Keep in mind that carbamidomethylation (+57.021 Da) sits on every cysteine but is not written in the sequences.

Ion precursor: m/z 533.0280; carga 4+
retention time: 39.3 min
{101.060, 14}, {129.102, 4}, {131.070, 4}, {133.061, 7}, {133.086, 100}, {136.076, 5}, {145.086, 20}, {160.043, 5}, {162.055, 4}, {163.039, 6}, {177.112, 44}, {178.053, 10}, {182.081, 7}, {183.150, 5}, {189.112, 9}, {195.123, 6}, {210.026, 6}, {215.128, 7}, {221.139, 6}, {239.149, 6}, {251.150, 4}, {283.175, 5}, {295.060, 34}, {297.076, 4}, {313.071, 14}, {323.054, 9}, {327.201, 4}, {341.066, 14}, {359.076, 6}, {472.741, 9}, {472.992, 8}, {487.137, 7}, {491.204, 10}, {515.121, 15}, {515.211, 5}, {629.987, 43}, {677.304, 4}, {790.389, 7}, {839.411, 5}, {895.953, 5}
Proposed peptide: AGLPLQVRGYPEEKKEEEG, probability 0.60
Observed mass: 2128.083 Da
Identified fragments: 136.076 -> immonium Y; 472.741 -> y16++++; 472.992 -> y16++++ 13C; 629.987 -> y16+++; 839.411 -> y14++; 895.953 -> y15++

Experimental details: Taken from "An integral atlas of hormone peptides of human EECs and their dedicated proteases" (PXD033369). Sample species: Homo sapiens. Human ileum-derived organoids with doxycycline-inducible NEUROG3 were differentiated into enteroendocrine cells to study prohormone processing. CRISPR-Cas9 knockouts of hormone-processing proteases (PCSK1, PCSK2, PCSK1/PCSK2, CPE, CPB1 and others) were compared with parental and wild-type sibling clones by peptidomics of intracellular lysates and stimulated secretomes, in technical triplicates. Conditions of this sample: genotype: CPE knockout. No protease step here; the peptides were measured undigested. Run on Orbitrap Exploris 480.